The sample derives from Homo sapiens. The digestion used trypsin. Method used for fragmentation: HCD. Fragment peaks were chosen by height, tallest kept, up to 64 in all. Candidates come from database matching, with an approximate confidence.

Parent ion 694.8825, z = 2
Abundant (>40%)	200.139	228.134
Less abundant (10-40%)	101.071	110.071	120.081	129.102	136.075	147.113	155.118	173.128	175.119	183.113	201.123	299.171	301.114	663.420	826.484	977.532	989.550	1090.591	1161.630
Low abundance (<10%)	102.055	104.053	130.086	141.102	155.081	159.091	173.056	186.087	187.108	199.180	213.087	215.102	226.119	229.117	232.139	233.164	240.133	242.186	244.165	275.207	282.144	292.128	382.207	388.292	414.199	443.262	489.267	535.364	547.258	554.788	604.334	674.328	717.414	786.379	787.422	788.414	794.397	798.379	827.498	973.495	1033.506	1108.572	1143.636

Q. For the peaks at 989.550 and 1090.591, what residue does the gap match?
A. Observed 101.041, residue mass 101.048, matched to threonine (T).

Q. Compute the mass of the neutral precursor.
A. 1387.750 Da [(m/z − 1.00728) × 2].

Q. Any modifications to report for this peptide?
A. No, none to report.

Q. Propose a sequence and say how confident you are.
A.
1) NIATYYGAFIKK 0.99

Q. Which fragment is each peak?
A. 120.081: imm(F) | 129.102: y1-H2O | 130.086: y1-NH3 | 136.075: imm(Y) | 147.113: y1 | 200.139: a2 | 228.134: b2 | 242.186: internal IK | 275.207: y2 | 282.144: b3-NH3 | 292.128: internal YGA | 299.171: b3 | 382.207: b4-H2O | 388.292: y3 | 535.364: y4 | 663.420: y6 | 826.484: y7 | 989.550: y8 | 1090.591: y9 | 1161.630: y10